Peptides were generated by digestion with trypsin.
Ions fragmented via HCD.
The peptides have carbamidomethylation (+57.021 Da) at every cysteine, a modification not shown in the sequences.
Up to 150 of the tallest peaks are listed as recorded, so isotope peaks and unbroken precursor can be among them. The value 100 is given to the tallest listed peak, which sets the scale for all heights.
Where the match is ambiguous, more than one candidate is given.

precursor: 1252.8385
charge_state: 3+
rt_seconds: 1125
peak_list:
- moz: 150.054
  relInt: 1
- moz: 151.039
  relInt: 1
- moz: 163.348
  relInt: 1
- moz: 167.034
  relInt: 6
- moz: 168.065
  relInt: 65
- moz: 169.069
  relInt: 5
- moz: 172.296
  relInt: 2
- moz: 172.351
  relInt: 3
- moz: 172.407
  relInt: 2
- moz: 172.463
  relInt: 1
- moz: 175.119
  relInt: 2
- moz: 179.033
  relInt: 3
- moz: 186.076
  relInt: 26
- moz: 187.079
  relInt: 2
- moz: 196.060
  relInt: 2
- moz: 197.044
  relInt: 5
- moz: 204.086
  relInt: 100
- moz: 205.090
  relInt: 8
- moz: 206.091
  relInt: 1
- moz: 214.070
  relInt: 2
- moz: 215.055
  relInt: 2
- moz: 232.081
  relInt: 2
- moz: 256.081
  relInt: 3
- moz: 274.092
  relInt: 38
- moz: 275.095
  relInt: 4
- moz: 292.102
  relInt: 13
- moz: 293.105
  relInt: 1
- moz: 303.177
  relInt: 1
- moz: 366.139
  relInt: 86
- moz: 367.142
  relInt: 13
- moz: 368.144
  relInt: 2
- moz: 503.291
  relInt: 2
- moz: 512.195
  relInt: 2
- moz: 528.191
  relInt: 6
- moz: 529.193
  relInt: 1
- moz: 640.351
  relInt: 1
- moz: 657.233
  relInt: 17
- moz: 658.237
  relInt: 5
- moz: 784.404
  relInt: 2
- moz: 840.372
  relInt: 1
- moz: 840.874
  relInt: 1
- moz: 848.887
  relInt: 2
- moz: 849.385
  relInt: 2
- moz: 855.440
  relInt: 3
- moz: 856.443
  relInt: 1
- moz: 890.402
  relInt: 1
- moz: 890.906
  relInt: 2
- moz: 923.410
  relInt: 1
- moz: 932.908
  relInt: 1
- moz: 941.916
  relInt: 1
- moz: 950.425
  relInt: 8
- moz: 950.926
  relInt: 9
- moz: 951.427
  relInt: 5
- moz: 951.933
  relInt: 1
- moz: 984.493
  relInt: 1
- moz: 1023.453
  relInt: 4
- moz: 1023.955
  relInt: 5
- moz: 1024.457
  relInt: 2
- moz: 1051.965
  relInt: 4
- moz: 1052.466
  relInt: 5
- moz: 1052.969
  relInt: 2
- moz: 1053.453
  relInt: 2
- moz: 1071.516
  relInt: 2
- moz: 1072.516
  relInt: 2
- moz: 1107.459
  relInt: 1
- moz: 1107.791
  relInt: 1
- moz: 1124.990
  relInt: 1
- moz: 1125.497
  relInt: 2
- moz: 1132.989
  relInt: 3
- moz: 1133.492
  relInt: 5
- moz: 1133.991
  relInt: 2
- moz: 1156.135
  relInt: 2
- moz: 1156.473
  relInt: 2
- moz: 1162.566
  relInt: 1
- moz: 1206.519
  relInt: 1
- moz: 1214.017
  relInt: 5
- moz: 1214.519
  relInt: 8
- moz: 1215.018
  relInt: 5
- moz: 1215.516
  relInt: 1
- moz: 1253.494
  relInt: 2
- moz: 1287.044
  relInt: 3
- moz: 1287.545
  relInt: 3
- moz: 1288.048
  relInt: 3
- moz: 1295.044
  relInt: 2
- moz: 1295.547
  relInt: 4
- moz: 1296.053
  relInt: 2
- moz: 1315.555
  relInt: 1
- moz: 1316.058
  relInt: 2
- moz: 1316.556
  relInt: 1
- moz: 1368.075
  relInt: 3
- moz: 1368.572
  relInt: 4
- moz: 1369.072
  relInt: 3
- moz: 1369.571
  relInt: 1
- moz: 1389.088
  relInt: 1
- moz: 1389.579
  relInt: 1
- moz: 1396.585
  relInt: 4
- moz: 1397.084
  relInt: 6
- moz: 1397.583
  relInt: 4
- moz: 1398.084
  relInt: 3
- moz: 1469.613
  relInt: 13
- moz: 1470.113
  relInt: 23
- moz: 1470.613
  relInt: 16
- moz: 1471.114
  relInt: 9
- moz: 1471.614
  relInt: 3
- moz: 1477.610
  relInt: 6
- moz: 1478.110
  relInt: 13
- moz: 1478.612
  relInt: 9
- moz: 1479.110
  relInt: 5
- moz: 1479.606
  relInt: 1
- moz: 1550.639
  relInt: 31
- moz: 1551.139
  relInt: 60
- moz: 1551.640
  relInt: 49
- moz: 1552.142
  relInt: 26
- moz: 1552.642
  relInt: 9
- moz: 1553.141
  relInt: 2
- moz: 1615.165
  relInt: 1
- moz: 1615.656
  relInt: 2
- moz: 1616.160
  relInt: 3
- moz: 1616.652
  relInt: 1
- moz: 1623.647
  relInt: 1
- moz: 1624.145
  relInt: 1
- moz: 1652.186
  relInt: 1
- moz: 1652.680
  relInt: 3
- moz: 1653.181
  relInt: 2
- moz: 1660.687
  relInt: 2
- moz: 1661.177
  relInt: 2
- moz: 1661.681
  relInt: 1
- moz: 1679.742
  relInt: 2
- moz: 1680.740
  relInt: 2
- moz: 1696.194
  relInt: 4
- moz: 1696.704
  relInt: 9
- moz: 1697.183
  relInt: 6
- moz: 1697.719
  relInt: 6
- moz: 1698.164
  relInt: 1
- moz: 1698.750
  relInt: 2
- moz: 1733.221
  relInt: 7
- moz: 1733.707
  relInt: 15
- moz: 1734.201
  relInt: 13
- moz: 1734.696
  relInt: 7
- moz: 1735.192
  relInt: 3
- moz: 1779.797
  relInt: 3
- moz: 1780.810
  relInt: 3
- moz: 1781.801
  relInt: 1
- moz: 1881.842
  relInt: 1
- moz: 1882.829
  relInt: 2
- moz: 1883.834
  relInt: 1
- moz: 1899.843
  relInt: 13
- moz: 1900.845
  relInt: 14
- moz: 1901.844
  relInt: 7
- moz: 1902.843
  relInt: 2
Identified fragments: y1 +R 175.119; y2 +Q 303.177; y8 855.440; y9 +E 984.493; y10 +S 1071.516; oxonium HexNAc-2H2O 168.065; oxonium HexNAc-H2O 186.076; oxonium HexNAc 204.086; oxonium NeuAc-H2O 274.092; oxonium NeuAc 292.102; oxonium HexHexNAc 366.139; oxonium HexHexNAcFuc 512.195; oxonium Hex2HexNAc 528.191; oxonium HexHexNAcNeuAc 657.233; Y0(2+) 848.887; Y1(2+) 950.425; Y1+Fuc(2+) 1023.453; Y2(2+) 1051.965; Y2+Fuc(2+) 1124.990; Y3(2+) 1132.989; Y4(2+) 1214.017; Y5(2+) 1295.044; Y1 1899.843; oxonium HexNAc-2H2O 13C 169.069; oxonium HexNAc-H2O 13C 187.079; oxonium HexNAc 13C 205.090; oxonium HexNAc 13C2 206.091; oxonium NeuAc-H2O 13C 275.095; oxonium NeuAc 13C 293.105; oxonium HexHexNAc 13C 367.142; oxonium HexHexNAc 13C2 368.144; oxonium Hex2HexNAc 13C 529.193; oxonium HexHexNAcNeuAc 13C 658.237; Y0(2+) 13C 849.385; y8 13C 856.443; Y1(2+) 13C 950.926; Y1(2+) 13C2 951.427; Y1(2+) 13C3 951.933; Y1+Fuc(2+) 13C 1023.955; Y1+Fuc(2+) 13C2 1024.457; Y2(2+) 13C 1052.466; Y2(2+) 13C2 1052.969; y10 13C 1072.516; Y2+Fuc(2+) 13C 1125.497; Y3(2+) 13C 1133.492; Y3(2+) 13C2 1133.991; Y4(2+) 13C 1214.519; Y4(2+) 13C2 1215.018; Y4(2+) 13C3 1215.516; Y5(2+) 13C 1295.547; Y5(2+) 13C2 1296.053; Y1 13C 1900.845; Y1 13C2 1901.844; Y1 13C3 1902.843
Proposed sequence: GYYN(+2059.73)QSEGGSHTIQR (0.90)
Elemental formula: C150H234N28O83
Monoisotopic mass: 3755.4950 Da
Share of listed intensity explained: 52%
Bonds covered: 5 of 14
Order taken from the database: G1-Q5, G8-I13